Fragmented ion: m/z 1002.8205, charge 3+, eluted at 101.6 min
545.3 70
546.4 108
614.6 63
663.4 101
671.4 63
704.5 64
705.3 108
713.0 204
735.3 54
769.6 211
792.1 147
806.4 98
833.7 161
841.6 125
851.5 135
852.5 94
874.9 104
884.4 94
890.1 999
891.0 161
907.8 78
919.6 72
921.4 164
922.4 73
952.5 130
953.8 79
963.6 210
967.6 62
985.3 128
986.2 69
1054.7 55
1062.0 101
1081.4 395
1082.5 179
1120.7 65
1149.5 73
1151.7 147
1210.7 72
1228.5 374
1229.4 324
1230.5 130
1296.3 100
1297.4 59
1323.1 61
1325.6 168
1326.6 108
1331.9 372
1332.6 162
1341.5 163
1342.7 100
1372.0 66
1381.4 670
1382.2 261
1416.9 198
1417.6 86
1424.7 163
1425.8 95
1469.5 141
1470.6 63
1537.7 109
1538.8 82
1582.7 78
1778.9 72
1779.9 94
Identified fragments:
y(5) 545.3
y(6) 705.3
y(7) 806.4
y(8) 921.4
y(9) 1081.4
y(10) 1228.5
y(10)++ 614.6
y(11) 1341.5
y(11)++ 671.4
y(12) 1469.5
y(12)++ 735.3
y(13) 1582.7
y(13)++ 792.1
y(14)++ 841.6
b(2) 546.4
b(4) 704.5
b(5) 851.5
b(6) 952.5
b(9) 1325.6
b(10) 1424.7
b(10)++ 713.0
b(11) 1537.7
b(11)++ 769.6
b(12)++ 833.7
b(13) 1778.9
b(13)++ 890.1
b(17)++ 1151.7
b(19)++ 1296.3
b(20)++ 1331.9
b(21)++ 1381.4
b(22)++ 1416.9
b(21)-H2O++ 1372.0
b(14)++ or y(16)++ 963.6
b(5) isotope 852.5
y(8) isotope 922.4
y(9) isotope 1082.5
y(10) isotope 1229.4
b(9) isotope 1326.6
y(11) isotope 1342.7
b(10) isotope 1425.8
y(12) isotope 1470.6
b(11) isotope 1538.8
b(13) isotope 1779.9
Ranked matches: {"(+304.21)-LQTGFTEN(+0.98)EVLQIFC(+57.02)DTC(+57.02)EAVAR": "weak, 60%"}
Observed mass: 3005.440 Da

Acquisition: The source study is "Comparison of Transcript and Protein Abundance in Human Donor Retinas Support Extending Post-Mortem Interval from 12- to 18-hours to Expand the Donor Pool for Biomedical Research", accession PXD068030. Organism: Homo sapiens. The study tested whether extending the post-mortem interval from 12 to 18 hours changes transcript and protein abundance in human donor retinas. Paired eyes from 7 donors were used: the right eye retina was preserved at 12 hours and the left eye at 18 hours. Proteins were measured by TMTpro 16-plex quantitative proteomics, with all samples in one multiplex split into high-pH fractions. Recorded for this sample: material: retina (macular punch inferior to fovea); mixed in multiplex: post-mortem interval 12 h and 18 h, 7 donors; fraction: high pH fraction 24% acetonitrile. Cleavage enzyme: trypsin. Spectra were acquired by CID fragmentation; the instrument was Orbitrap Eclipse. Fragments were measured at unit resolution, so match them within 0.5 m/z.